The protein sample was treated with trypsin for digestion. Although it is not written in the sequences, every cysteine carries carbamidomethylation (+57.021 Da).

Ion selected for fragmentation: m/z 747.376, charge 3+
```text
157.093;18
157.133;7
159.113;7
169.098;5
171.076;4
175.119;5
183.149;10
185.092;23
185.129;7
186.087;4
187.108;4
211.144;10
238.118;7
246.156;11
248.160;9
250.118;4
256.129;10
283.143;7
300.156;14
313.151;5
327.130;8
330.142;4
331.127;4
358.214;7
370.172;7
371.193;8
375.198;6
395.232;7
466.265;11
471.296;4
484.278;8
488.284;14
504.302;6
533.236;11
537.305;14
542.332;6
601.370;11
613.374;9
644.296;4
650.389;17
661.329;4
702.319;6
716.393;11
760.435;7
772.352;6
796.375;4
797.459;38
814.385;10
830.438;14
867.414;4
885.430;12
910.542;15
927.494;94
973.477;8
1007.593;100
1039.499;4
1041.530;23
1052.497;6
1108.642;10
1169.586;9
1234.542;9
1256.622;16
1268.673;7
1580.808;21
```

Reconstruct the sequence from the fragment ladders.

Precursor record: m/z 747.376 | charge 3+ | neutral mass 2239.106 Da.

y ladder, starting at 19.018 for water plus a proton, read from the C-terminus:
y1 175.119: +156.101 = R
y2 246.156: +71.037 = A
y3 375.198: +129.042 = E
y4 488.284: +113.086 = L/I
y5 601.370: +113.086 = L/I
y6 716.393: +115.023 = D
y7 830.438: +114.045 = N
y8 927.494: +97.056 = P
y9 1041.530: +114.036 = N
y(n) 1169.586: +128.056 = possibly Q, or A + G
y(n) 1256.622: +87.036 = S
Subtract the last y ion from the whole peptide (MH+): 983.49 = a gap, not read here

b series, N-terminal residue first, counted from a proton (1.007):
b2 185.129: +184.122 = possibly A + L/I
b3 300.156: +115.027 = D
b4 371.193: +71.037 = A
b5 484.278: +113.085 = L/I
b(n) 814.385: +330.107 = a gap, not read here
b(n) 885.430: +71.045 = A

b 885.430 plus y 1256.622 differs from the neutral mass plus two protons by 99.07 = V

Result: [184.122]DAL[330.107]AVS[128.056]NPNDLLEAR, incomplete where a mass is shown. Any L could be I.

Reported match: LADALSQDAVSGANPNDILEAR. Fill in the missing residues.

LA weighs 184.121, for the gap of 184.122.
SQD weighs 330.118, for the gap of 330.107.
GA weighs 128.059, for the gap of 128.056.
Peptide mass: 2239.108 Da (calculated).

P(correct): 99%
Fragment matches: 157.133 [a(2)]; 175.119 [y(1)]; 185.129 [b(2)]; 246.156 [y(2)]; 283.143 [int(ANP)]; 300.156 [b(3)]; 327.130 [int(PND)]; 330.142 [int(SGAN)]; 331.127 [int(SQD)]; 371.193 [b(4)]; 375.198 [y(3)]; 466.265 [b(5)-H2O]; 484.278 [b(5)]; 488.284 [y(4)]; 601.370 [y(5)]; 716.393 [y(6)]; 796.375 [b(8)-H2O]; 814.385 [b(8)]; 830.438 [y(7)]; 867.414 [b(9)-H2O]; 885.430 [b(9)]; 927.494 [y(8)]; 1041.530 [y(9)]; 1169.586 [y(11)]; 1256.622 [y(12)]
Another precursor seems to contribute: SPANYKPSQCTPLFLAAFTK, 3+, precursor 747.72. Ions: 185.092 [b(2)]; 248.160 [y(2)]; 256.129 [b(3)]; 370.172 [b(4)]; 395.232 [y(3)]; 533.236 [b(5)]; 537.305 [y(5)]; 650.389 [y(6)]; 661.329 [b(6)]; 797.459 [y(7)]; 910.542 [y(8)]; 973.477 [b(9)]; 1007.593 [y(9)]; 1108.642 [y(10)]; 1268.673 [y(11)]; 1580.808 [y(14)]